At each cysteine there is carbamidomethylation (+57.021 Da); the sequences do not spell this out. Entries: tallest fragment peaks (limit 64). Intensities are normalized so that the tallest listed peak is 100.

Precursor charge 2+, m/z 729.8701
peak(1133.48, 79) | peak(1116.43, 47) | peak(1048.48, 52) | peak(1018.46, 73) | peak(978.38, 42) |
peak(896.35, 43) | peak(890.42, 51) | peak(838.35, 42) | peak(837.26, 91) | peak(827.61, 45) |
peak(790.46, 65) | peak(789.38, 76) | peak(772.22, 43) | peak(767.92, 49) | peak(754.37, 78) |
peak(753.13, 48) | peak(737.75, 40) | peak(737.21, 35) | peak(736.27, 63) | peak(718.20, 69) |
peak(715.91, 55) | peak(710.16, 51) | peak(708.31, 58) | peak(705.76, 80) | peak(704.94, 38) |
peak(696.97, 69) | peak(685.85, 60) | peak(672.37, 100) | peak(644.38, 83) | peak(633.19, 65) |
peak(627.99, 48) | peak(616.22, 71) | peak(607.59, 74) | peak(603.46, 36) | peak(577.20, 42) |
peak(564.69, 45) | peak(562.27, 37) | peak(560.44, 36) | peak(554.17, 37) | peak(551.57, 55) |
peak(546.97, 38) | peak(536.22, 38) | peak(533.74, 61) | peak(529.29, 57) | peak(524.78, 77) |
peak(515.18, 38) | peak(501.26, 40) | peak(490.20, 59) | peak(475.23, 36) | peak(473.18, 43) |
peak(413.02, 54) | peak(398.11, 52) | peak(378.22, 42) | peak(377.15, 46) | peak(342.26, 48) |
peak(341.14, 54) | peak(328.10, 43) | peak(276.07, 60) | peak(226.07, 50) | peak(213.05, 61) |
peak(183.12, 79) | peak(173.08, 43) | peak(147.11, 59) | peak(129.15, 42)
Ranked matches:
1. IDPDQTGEIITEK, probability 99%
PTMs: none
Molecular formula: C62H103N15O25
Theoretical neutral mass: 1457.7250 Da
Error: +0.5 ppm
Cleavages seen: 8 of 12
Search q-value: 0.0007
Source protein: DUF6603 domain-containing protein (Tery_1092, Q116W6)
Protein positions: 584-596
Organism: Trichodesmium erythraeum
Precursor neutral mass: 1457.726 Da
Matched peaks: y1 (147.11), y2 (276.07), y3 (377.15), y4 (490.20), y7 (789.38), y8 (890.42), y9 (1018.46), y10 (1133.48)

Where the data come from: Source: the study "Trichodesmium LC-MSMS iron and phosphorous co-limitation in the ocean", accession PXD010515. The material is from Trichodesmium erythraeum IMS101. Sample details: strain: IMS101. The protein sample was treated with trypsin for digestion. MS/MS acquired on Orbitrap Fusion. Expect fragment mass errors of up to 0.5 m/z.